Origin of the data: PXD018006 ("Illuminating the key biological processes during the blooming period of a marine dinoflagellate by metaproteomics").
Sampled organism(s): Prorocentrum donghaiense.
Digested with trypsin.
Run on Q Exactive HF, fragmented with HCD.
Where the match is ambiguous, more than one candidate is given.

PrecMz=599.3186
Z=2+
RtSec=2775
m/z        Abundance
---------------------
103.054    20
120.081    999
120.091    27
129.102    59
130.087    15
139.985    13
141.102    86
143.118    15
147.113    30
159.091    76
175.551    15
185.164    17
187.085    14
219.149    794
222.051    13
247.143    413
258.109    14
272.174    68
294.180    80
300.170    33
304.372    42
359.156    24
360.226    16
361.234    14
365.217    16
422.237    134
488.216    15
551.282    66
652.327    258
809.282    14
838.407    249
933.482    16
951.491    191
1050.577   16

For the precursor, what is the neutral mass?
Applying (m/z − 1.00728) × 2 yields 1196.623 Da.

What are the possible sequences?
FVIWTEGAFK, near certain

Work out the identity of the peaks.
- y1, 147.113
- y2, 294.180
- y3, 365.217
- y4, 422.237
- y5, 551.282
- y6, 652.327
- y7, 838.407
- y8, 951.491
- b2, 247.143
- b3, 360.226
- y1-H2O, 129.102
- y1-NH3, 130.087
- y8-H2O, 933.482
- a2, 219.149
- int EGA, 258.109
- int IW-CO, 272.174
- int IW, 300.170
- int TEGA, 359.156
- immonium F, 120.081
- immonium W, 159.091

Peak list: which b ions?
b2 and b3.

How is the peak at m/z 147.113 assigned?
The peak at m/z 147.113 comes from y1, that is, the last residue (K), charge 1+.

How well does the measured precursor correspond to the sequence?
Taking 599.3188 as the calculated m/z, the error equals -0.3 ppm.